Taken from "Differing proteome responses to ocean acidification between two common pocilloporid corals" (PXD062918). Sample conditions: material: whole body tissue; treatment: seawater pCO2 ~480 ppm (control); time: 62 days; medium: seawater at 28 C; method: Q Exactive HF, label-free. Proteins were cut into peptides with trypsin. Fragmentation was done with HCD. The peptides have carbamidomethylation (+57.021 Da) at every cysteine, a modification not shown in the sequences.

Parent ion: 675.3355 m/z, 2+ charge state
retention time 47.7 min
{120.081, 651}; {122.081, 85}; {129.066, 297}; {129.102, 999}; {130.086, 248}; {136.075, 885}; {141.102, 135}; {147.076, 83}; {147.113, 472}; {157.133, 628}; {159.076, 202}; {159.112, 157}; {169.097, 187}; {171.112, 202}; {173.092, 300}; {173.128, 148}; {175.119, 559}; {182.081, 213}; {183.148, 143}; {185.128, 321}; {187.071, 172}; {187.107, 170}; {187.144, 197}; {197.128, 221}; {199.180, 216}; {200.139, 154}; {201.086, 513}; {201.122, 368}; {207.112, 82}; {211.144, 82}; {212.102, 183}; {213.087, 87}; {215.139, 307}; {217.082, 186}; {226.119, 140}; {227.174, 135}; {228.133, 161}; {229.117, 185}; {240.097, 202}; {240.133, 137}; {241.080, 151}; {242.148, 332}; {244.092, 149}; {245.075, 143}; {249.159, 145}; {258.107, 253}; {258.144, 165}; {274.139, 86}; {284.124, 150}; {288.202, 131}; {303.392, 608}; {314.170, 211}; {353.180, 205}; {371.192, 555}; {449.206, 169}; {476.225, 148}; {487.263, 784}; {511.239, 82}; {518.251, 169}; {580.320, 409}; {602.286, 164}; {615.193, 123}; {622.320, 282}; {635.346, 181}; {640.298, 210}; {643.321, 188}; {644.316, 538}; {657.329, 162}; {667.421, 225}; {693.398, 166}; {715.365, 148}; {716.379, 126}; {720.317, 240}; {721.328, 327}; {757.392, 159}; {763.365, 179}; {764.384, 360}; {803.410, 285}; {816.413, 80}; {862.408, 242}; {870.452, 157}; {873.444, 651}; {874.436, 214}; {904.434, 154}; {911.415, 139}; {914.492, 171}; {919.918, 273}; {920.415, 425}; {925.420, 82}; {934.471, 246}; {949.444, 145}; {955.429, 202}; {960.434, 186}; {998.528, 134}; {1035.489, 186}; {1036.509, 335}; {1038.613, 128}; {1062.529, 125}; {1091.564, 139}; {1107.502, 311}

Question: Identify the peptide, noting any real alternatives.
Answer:
1. EALYGTLDPNTR (high)

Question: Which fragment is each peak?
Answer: 175.119 y1; 487.263 y4; 602.286 y5; 715.365 y6; 816.413 y7; 873.444 y8; 1036.509 y9; 201.086 b2; 314.170 b3; 173.092 a2; 136.075 Y immonium

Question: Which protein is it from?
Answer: Dynein heavy chain, cytoplasmic (Dync1h1, A0A2B4SQK7), residues 2297 to 2308.